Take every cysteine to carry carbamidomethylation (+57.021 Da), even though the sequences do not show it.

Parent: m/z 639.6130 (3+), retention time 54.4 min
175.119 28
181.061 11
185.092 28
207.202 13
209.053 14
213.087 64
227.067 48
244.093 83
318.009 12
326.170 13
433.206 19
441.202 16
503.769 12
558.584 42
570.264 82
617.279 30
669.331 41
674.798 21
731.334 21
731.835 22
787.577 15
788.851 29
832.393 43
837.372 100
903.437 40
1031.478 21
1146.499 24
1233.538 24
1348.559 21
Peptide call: DQPDLDSDQAYVHEER
ID confidence: confident, 99%
Mods: none
Molecular formula: C79H117N23O33
Calculated monoisotopic mass: 1915.8184 Da
Precursor mass error: -0.6 ppm
Intensity explained: 90%
Cleavages seen: 13 of 15
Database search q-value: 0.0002
Order not fixed by the main ion series: D1-Q2
Fragment matches:
175.119 28 y1
181.061 11 ?
185.092 28 PD-CO internal
207.202 13 ?
209.053 14 ?
213.087 64 PD internal
227.067 48 b2-NH3
244.093 83 b2
318.009 12 ?
326.170 13 y5-H2O++
433.206 19 y3
441.202 16 ?
503.769 12 ?
558.584 42 y14+++
570.264 82 y4
617.279 30 y10++
669.331 41 y5
674.798 21 y11++
731.334 21 y12++
731.835 22 y12++ 13C
787.577 15 ?
788.851 29 y13++
832.393 43 y6
837.372 100 y14++
903.437 40 y7
1031.478 21 y8
1146.499 24 y9
1233.538 24 y10
1348.559 21 y11

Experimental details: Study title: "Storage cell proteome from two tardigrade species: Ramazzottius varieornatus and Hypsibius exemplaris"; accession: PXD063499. Species in the dataset: Ramazzottius varieornatus and Hypsibius exemplaris. Recorded for this sample: material: storage cells; treatment: starved 48 h. Proteins were proteolysed with trypsin. Instrument: Orbitrap Exploris 480; fragmentation: HCD.